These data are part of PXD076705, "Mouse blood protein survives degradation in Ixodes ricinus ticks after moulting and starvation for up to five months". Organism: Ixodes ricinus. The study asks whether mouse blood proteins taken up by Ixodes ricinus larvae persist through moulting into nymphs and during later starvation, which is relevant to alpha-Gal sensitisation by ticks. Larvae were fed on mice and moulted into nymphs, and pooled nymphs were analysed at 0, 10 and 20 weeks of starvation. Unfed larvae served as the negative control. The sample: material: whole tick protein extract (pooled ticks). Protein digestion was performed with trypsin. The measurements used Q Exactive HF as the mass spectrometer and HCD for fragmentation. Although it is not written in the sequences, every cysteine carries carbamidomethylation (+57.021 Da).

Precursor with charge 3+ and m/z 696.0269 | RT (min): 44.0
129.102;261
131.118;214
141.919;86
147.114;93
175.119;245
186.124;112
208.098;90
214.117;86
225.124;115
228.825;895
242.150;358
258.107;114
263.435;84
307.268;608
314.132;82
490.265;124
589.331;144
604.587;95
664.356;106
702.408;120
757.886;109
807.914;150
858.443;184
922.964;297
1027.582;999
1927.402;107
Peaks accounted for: [(175.119, "y1 +R"), (490.265, "y4 +SLD"), (589.331, "y5 +V"), (702.408, "y6 +L"), (1027.582, "y9 +PDL"), (664.356, "y12++ +DGK"), (807.914, "y15++ +TGE"), (858.443, "y16++ +T"), (922.964, "y17++ +E"), (242.150, "b2 +IQ"), (225.124, "b2-NH3"), (186.124, "internal-GK"), (258.107, "internal-QE")]
Best hit: IQETTGEDGKPDLLVSLDR [0.99]
Mods: none | Precursor error: -0.1 ppm | Matched intensity: 52% | Backbone bonds with an ion: 9 of 18 | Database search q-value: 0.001 | Residues whose order the peaks leave open: I1-Q2, T5-E7, D8-K10, P11-L13, S16-D18